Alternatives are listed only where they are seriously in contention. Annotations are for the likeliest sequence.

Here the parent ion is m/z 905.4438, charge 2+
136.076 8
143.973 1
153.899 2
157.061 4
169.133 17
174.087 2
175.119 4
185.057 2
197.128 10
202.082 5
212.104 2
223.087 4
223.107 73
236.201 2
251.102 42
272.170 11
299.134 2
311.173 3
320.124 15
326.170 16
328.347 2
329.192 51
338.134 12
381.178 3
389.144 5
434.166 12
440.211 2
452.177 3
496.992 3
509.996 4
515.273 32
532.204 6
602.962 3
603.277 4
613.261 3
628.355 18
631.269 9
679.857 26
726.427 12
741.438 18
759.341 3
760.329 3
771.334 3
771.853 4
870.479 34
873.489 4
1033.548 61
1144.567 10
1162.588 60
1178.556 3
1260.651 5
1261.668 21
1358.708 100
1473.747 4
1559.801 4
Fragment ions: 175.119: y1, 272.170: y2, 329.192: y3, 515.273: y4, 628.355: y5, 741.438: y6, 870.479: y7, 1033.548: y8, 1162.588: y9, 1261.668: y10, 1358.708: y11, 679.857: y11++, 251.102: b2, 338.134: b3, 452.177: b4, 1144.567: y9-H2O, 320.124: b3-H2O, 434.166: b4-H2O, 532.204: b5-NH3, 631.269: b6-NH3, 223.107: a2, 169.133: int PV-CO, 174.087: int SN-CO, 197.128: int PV, 202.082: int SN, 212.104: int NP, 299.134: int SNP, 311.173: int NPV, 326.170: int PVE, 440.211: int NPVE, 136.076: immonium Y
Proposed peptide: SYSNPVEYELLWGPR, very strong
PTMs: none
Chemical formula: C84H120N20O25
Theoretical neutral mass: 1808.8733 Da
Error: -0.2 ppm
Intensity explained: 89%
Bonds covered: 13 of 14
Protein: Melanoma-associated antigen E2 (MAGEE2, Q8TD90)
Residues: 456-470
Organism: Homo sapiens
Order taken from the database: S1-Y2

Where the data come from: Sample from Homo sapiens. The experiment used HCD for fragmentation.